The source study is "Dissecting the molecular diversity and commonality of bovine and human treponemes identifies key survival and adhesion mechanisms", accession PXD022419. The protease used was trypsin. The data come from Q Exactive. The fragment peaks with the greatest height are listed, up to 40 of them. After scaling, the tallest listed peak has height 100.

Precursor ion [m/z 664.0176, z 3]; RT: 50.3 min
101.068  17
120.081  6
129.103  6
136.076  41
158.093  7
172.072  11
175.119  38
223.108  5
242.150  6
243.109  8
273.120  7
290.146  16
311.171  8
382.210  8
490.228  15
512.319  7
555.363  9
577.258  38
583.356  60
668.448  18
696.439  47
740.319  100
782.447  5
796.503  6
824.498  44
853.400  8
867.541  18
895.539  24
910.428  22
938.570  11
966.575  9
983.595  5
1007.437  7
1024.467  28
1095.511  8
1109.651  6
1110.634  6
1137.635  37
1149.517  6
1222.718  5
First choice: LRELAIQAANGIYSAEDR (prob. 0.99)
Modifications: none | Calculated monoisotopic mass: 1989.0280 Da | Share of listed intensity explained: 89% | Backbone bonds with an ion: 13 of 17 | Measured neutral mass: 1989.031 Da
Fragment matches: y(6) at 740.32, b(5) at 583.36, b(6) at 696.44, b(7) at 824.50, imm. Y at 136.08, y(5) at 577.26, y(1) at 175.12, b(11) at 1137.64, y(9) at 1024.47, b(8) at 895.54, y(8) at 910.43, a(6) at 668.45, a(8) at 867.54, y(2) at 290.15, y(4) at 490.23, int. NG at 172.07, b(9) at 966.58, a(5) at 555.36, y(7) at 853.40, b(3)-NH3 at 382.21, int. ANG at 243.11, y(10) at 1095.51, b(4) at 512.32, y(9)-NH3 at 1007.44, y(1)-NH3 at 158.09, y(2)-NH3 at 273.12, a(7) at 796.50, int. IQ at 242.15, y(11)-NH3 at 1149.52